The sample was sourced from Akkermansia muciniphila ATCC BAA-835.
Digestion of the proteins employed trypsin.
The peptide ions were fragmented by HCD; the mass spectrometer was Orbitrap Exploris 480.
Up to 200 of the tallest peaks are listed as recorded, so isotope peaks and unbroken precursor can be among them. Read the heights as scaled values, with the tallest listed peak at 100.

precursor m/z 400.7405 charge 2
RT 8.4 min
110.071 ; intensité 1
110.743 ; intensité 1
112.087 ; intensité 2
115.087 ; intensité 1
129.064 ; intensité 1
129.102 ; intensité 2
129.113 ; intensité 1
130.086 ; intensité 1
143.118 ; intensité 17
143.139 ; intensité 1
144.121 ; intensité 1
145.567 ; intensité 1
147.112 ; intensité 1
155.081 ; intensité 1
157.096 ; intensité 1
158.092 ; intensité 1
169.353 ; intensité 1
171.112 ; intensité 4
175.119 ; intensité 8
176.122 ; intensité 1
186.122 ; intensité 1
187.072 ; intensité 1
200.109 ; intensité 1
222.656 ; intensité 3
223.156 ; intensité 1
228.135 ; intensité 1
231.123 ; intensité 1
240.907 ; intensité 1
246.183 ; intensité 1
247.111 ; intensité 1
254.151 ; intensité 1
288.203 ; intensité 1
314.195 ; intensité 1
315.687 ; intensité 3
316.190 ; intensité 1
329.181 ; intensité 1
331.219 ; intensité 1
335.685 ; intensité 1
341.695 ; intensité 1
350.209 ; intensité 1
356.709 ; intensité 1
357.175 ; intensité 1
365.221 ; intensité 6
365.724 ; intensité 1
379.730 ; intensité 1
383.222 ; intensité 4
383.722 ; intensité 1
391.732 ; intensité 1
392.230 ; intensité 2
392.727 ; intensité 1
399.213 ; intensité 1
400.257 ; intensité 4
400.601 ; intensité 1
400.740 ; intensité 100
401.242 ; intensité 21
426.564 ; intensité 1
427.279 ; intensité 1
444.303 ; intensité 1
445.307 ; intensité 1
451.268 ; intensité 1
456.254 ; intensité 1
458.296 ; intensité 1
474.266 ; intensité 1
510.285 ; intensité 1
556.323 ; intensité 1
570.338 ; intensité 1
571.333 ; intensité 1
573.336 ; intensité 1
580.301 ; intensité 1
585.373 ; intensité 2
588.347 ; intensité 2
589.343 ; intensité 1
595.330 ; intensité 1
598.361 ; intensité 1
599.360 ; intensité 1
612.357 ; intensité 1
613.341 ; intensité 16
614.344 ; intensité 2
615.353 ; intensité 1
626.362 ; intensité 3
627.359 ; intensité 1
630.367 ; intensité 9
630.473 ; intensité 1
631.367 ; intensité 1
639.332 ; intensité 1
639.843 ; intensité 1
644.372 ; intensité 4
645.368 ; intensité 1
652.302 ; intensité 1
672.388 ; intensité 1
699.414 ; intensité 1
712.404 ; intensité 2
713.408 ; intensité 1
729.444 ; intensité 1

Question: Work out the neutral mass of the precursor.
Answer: By the relation M = (m/z − 1.00728) × 2, M is 799.466 Da.

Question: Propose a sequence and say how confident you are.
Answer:
  AVGELRR: 0.99

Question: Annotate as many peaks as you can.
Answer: 112.087: immonium R-17; 129.102: internal VG-28; 129.113: immonium R; 143.118: a2; 144.121: a2 M+1; 157.096: internal VG; 158.092: y1-17; 171.112: b2; 175.119: y1; 176.122: y1 M+1; 187.072: internal GE; 228.135: b3; 314.195: y2-17; 315.687: y5^2; 316.190: y5^2 M+1; 329.181: a4; 331.219: y2; 356.709: y6-17^2; 357.175: b4; 365.221: y6^2; 365.724: y6^2 M+1; 391.732: precursor-18^2; 392.230: precursor-17^2; 400.740: precursor^2; 401.242: precursor^2 M+1; 427.279: y3-17; 444.303: y3; 445.307: y3 M+1; 456.254: internal GELR; 556.323: y4-17; 612.357: y5-18; 613.341: y5-17; 614.344: y5-17 M+1; 615.353: y5-17 M+2; 626.362: b6; 630.367: y5; 631.367: y5 M+1; 712.404: y6-17; 713.408: y6-17 M+1

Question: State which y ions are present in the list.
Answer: y1, y2, y3, y5 and y6.